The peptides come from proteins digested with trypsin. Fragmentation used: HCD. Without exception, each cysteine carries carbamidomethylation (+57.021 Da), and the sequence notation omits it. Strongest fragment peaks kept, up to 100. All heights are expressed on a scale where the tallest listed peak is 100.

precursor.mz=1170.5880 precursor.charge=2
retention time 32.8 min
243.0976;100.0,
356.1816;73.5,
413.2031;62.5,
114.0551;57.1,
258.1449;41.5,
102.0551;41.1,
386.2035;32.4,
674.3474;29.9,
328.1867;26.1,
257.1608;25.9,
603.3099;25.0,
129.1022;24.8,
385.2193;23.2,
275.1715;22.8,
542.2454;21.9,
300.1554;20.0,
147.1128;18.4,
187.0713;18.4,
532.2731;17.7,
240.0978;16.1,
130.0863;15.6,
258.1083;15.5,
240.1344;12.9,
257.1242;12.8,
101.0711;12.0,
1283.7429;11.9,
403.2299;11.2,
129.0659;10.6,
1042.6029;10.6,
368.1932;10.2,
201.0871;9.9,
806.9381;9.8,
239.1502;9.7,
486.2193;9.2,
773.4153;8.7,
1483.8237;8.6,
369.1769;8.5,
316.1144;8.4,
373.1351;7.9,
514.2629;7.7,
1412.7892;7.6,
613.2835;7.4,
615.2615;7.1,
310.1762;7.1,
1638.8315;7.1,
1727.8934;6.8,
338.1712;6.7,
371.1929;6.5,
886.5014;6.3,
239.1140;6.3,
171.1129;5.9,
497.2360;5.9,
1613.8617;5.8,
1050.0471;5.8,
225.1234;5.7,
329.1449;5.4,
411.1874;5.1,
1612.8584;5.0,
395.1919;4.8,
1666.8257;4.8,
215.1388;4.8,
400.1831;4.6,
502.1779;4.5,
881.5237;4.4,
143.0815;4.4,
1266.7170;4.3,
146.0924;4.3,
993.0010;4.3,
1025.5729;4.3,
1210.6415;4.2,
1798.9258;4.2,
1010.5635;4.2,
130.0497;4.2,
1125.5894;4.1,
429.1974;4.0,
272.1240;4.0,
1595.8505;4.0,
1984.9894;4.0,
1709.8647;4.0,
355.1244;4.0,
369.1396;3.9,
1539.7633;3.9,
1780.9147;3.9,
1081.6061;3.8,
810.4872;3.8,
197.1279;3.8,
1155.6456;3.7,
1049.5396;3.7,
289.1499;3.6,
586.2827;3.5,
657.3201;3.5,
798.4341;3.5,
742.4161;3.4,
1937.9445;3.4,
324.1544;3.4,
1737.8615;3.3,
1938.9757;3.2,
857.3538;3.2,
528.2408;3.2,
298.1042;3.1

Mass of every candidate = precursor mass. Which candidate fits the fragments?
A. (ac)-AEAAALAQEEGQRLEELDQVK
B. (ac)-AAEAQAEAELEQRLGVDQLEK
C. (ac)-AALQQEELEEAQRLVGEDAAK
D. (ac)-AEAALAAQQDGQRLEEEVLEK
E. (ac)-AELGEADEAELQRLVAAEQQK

Option E: (ac)-AELGEADEAELQRLVAAEQQK. The counts of b and y ions that match are 4 for A, 2 for B, 2 for C, 4 for D and 30 for E.

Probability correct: 99%
Ion assignments: 101.07 (imm. Q), 102.06 (imm. E), 114.06 (b1), 129.10 (y1-18), 130.09 (y1-17), 143.08 (int(AA)), 147.11 (y1), 171.11 (int(LG)), 187.07 (int(GE)), 201.09 (int(EA)), 240.10 (int(EQ-18)), 243.10 (b2), 257.12 (int(QQ)), 257.16 (y2-18), 258.11 (int(EQ)), 258.14 (y2-17), 272.12 (int(AAE)), 275.17 (y2), 298.10 (int(EAD-18)), 300.16 (int(ELG)), 316.11 (int(EAD)), 328.19 (a3), 329.14 (int(AEQ)), 338.17 (b3-18), 356.18 (b3), 371.19 (int(ELQ)), 373.14 (int(GEAD)), 385.22 (y3-18), 386.20 (y3-17), 395.19 (b4-18), 400.18 (int(AAEQ)), 403.23 (y3), 413.20 (b4), 429.20 (int(ELGE)), 514.26 (y4-18), 532.27 (y4), 542.25 (b5), 586.28 (y5-17), 603.31 (y5), 613.28 (b6), 657.32 (y6-17), 674.35 (y6), 742.42 (y13^2), 773.42 (y7), 806.94 (y14^2), 857.35 (b8), 886.50 (y8), 993.00 (y18^2), 1025.57 (y9-17), 1042.60 (y9), 1049.54 (y19^2), 1050.05 (y19^2+i), 1266.72 (y11-17), 1283.74 (y11), 1412.79 (y12), 1483.82 (y13), 1595.85 (y14-17), 1612.86 (y14), 1613.86 (y14+i), 1638.83 (a15), 1666.83 (b15), 1709.86 (a16), 1727.89 (y15), 1737.86 (b16), 1780.91 (y16-18), 1798.93 (y16), 1937.94 (b18), 1984.99 (y18)